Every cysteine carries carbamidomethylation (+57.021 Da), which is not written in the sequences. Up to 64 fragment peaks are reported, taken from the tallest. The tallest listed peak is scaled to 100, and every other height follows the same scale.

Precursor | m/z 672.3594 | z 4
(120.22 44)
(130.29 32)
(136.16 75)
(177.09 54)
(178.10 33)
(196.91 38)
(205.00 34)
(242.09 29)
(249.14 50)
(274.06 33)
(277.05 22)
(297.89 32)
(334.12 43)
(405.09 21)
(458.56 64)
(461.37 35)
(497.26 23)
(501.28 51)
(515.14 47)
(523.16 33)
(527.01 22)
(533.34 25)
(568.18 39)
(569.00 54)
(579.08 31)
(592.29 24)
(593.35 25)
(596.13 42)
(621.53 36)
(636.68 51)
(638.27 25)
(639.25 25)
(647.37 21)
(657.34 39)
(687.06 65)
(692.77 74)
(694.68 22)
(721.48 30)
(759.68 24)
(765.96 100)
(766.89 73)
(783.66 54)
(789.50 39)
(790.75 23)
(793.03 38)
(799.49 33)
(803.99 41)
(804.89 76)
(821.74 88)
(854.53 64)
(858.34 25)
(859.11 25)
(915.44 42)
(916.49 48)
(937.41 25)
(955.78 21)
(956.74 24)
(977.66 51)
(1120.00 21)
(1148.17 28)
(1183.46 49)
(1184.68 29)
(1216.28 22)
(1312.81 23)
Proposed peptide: LYARPWQLQFAELDTAHLTGTVR
Confidence: confident
PTMs: none
Calculated monoisotopic mass: 2685.4027 Da
Error: +2.1 ppm
Intensity explained: 34%
Bonds covered: 11 of 22
Protein match: Sulfate ABC transporter ATP-binding protein (BK022_17275, A0A1S1NYA3)
Organism: Methylorubrum extorquens
Neutral mass: 2685.408 Da
Interpreted peaks:
- immonium F, 120.22
- immonium Y, 136.16
- a2, 249.14
- y2, 274.06
- b2, 277.05
- b7^2, 458.56
- y5, 533.34
- b9^2, 579.08
- y11^2, 592.29
- y12^2, 657.34
- y13^2, 692.77
- y14^2, 765.96
- y7, 783.66
- y8, 854.53
- b7, 915.44
- y9-18, 937.41
- y9, 955.78
- y11, 1183.46
- y12, 1312.81

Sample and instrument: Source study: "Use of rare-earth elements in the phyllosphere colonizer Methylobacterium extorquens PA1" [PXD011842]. Sample source (organism): Methylorubrum extorquens PA1. Recorded for this sample: strain: PA1; material: bacterial cells. The peptides come from proteins digested with trypsin. Measured on Orbitrap Fusion (HCD). Fragment tolerance: 0.5 m/z.